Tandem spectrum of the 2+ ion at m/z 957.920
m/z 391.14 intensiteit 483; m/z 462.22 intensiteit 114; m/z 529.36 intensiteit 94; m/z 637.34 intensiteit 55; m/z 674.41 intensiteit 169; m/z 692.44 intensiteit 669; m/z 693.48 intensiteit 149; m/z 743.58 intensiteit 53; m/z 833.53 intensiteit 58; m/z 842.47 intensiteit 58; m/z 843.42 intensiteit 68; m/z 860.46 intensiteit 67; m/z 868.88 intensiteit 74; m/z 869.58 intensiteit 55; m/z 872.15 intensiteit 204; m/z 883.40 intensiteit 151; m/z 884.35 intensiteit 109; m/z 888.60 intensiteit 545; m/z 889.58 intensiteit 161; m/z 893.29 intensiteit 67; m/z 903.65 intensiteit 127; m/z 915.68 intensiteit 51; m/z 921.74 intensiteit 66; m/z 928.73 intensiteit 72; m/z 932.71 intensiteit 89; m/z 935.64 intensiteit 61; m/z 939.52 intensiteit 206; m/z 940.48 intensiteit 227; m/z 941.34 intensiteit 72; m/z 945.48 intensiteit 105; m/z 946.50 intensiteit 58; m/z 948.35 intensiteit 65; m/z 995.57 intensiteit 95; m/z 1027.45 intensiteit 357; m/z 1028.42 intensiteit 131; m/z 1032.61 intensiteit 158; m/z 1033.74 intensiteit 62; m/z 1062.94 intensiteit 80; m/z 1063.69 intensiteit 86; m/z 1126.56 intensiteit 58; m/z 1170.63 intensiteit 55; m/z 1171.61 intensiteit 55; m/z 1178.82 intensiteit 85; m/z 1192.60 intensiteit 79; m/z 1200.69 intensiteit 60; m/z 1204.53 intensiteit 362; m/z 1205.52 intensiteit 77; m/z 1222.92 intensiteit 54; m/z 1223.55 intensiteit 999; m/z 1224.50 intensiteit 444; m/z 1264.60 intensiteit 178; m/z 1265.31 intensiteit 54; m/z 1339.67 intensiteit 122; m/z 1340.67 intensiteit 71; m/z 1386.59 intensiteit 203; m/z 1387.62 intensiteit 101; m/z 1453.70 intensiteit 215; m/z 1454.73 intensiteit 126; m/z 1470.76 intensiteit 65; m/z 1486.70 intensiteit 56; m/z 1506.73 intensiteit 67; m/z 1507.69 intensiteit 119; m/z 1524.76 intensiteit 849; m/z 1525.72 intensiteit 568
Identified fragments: 391.14 y3, 462.22 y4, 529.36 b5, 674.41 b6-H2O, 692.44 b6, 693.48 b6 isotope, 872.15 y15++, 883.40 y7, 884.35 y7 isotope, 888.60 b8, 889.58 b8 isotope, 945.48 b9, 946.50 b9 isotope, 1027.45 y9, 1028.42 y9 isotope, 1032.61 b10, 1033.74 b10 isotope, 1126.56 y10, 1192.60 b11, 1223.55 y11, 1224.50 y11 isotope, 1339.67 b12, 1340.67 b12 isotope, 1386.59 y12, 1387.62 y12 isotope, 1453.70 b13, 1454.73 b13 isotope, 1506.73 b14-H2O, 1507.69 b14-NH3, 1524.76 b14, 1525.72 b14 isotope
ID: TALDKYPVGSC[Carbamidomethyl]FNAPDC[Carbamidomethyl] 99%
Molecular formula: C82H123N21O28S2
Monoisotopic mass: 1913.8288 Da
Intensity explained: 72%
Backbone bonds with an ion: 11 of 16
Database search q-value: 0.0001
Observed mass: 1913.825 Da
Order not fixed by the main ion series: T1-A2, L3-K5, P15-C17

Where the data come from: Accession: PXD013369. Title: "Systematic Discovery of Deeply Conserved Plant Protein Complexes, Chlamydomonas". The sample was taken from Chlamydomonas reinhardtii. The sample: run type: fraction series; material: whole cells; fraction: 50. The sample was digested using trypsin. The data were collected using CID fragmentation. Fragment masses are of low resolution, good to about 0.5 m/z.